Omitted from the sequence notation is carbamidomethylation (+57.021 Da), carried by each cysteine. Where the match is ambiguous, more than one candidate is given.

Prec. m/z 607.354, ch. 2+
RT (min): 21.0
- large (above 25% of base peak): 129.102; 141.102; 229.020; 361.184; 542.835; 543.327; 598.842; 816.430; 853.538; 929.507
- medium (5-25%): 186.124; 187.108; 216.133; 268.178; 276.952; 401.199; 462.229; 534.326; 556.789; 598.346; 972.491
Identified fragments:
268.178,b2-NH3
361.184,y3
598.346,p-H2O^2
598.842,p-NH3^2
816.430,y8
853.538,b8
929.507,y9
Best candidate: KRIAVVGEGRE
Estimated probability: 90%
Modified residues: none
Monoisotopic mass: 1212.6939 Da
Intensity explained: 34%
From protein: WD repeat-containing protein 1 (WDR1, O75083)
Protein's organism: Homo sapiens
Precursor neutral mass: 1212.693 Da
Order not fixed by the main ion series: K1-R2, A4-E8, G9-E11

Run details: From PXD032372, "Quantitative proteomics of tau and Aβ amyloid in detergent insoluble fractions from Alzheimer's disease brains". The biological material was derived from Homo sapiens. Sample conditions: material: frontal cortex; clinical group: Alzheimer's disease. Protein digestion was performed with Lys-N. Peptides were fragmented with HCD and the spectra were recorded on Orbitrap Eclipse.